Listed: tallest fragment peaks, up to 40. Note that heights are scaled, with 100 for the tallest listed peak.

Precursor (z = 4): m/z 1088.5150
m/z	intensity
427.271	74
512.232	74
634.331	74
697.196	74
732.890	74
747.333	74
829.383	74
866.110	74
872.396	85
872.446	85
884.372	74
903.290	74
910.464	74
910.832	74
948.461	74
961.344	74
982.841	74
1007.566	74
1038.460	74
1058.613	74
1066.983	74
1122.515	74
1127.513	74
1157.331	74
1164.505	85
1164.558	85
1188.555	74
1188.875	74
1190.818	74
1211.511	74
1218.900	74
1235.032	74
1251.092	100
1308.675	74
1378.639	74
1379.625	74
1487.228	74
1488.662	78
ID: EGYGYFEDRRPASNIDPYLVTGIMVETIC(cam)GSIPDADMAK - about even
Precursor neutral mass: 4350.031 Da
Fragment assignments: 747.333 y7; 961.344 b8; 1122.515 b19 2+; 1164.505 y11; 1164.558 b31 3+; 1251.092 b22 2+; 1378.639 y13; 1487.228 b26 2+

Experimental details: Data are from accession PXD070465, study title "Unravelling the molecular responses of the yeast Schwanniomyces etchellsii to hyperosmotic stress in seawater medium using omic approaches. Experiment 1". Conditions of this sample: organism: Schwanniomyces etchellsii; strain: CECT 11406; material: yeast cells. The proteins were cleaved with trypsin. The peptides were measured on TripleTOF 6600+.